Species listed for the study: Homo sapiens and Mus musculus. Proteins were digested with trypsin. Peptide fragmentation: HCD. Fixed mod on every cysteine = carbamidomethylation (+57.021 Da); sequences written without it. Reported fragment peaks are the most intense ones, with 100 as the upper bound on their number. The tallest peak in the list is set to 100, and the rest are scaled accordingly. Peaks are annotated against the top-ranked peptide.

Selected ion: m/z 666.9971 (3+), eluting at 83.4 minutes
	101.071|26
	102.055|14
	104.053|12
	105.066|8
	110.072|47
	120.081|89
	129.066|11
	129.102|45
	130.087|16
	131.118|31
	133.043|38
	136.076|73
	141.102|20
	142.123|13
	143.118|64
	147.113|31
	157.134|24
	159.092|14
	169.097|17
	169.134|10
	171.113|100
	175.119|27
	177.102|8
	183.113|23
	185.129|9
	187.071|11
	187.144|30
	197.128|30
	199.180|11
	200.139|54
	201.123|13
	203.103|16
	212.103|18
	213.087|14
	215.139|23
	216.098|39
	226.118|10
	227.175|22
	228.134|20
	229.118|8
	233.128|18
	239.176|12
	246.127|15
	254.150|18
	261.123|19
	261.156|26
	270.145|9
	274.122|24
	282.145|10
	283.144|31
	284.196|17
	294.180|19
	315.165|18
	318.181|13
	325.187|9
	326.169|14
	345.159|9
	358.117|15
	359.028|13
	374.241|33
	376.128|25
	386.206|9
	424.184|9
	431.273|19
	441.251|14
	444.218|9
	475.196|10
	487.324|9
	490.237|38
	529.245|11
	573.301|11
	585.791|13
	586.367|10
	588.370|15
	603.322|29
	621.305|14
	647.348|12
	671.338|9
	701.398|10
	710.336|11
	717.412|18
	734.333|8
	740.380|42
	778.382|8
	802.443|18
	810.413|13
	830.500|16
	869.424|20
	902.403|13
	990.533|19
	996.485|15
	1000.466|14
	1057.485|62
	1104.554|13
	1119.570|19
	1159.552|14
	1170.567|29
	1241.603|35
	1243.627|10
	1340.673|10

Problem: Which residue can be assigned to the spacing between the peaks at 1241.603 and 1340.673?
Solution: Spacing 99.070 -> valine (V), residue mass 99.068.

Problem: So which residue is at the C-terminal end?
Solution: It is arginine (R).

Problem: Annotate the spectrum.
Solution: Q immonium = 101.071 | E immonium = 102.055 | M immonium = 104.053 | H immonium = 110.072 | C(cam) immonium = 133.043 | a2 = 143.118 | b2 = 171.113 | y1 = 175.119 | b3 = 284.196 | int. SQV = 315.165 | int. ALC = 345.159 | int. CSQ-18 = 358.117 | int. CSQ = 376.128 | int. SQVA = 386.206 | int. CSQV = 475.196 | y4 = 490.237 | y9^2 = 529.245 | y10^2 = 585.791 | y5 = 603.322 | y11^2 = 621.305 | y6 = 740.380 | y14^2 = 778.382 | y7 = 869.424 | y8 = 1000.466 | y9 = 1057.485 | y10 = 1170.567 | y11 = 1241.603 | y12 = 1340.673

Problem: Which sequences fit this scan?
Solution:
- VALCSQVALGMEHLSNNR: 0.99

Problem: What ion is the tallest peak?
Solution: Identity of m/z 171.113: b2 - the first 2 residues (VA), charge 1+.

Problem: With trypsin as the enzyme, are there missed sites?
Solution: The peptide contains none.

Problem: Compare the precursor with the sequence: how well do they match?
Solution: The calculated value is m/z 666.9998, and the resulting error is -4.0 ppm.

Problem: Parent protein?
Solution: Inactive tyrosine-protein kinase 7 (Ptk7, Q8BKG3, Mus musculus), residues 900 to 917.